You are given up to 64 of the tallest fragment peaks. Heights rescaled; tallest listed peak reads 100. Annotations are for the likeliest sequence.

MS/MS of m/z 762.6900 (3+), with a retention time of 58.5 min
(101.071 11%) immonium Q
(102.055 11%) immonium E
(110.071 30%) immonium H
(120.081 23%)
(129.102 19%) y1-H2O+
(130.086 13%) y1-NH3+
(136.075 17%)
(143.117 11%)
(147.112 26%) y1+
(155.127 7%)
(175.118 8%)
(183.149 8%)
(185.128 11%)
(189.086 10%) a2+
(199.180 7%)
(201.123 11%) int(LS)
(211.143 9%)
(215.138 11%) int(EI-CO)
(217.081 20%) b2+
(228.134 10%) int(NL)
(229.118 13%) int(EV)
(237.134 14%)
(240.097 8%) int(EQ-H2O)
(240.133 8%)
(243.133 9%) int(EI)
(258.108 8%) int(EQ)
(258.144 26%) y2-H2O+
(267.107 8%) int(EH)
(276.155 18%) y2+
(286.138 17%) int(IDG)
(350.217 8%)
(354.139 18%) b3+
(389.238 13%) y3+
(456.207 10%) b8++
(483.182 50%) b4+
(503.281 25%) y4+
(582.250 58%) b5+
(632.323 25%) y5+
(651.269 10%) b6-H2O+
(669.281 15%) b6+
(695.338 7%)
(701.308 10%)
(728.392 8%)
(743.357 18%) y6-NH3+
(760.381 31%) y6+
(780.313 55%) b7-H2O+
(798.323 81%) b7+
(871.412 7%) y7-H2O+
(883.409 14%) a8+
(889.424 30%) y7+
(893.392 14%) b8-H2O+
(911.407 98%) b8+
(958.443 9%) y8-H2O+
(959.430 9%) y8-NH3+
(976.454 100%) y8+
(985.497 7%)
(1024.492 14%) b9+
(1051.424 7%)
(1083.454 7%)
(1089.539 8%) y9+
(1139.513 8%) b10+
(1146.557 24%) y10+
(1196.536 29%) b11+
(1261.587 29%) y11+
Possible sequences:
#1 SEHEVSEIIDGLSEQENLEK via the M+1 peak - highly likely
Modifications: none | Source protein: Nuclear receptor corepressor 2 (NCOR2, Q9Y618) | Position in protein: 368-387 | Taxon: Homo sapiens | Order taken from the database: S1-E2

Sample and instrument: This one is from Homo sapiens. Experimental condition: strain: HEK293; material: cells; extract: total proteome; method: SILAC labelling; fraction: 06. Digested with trypsin. Fragmented using HCD.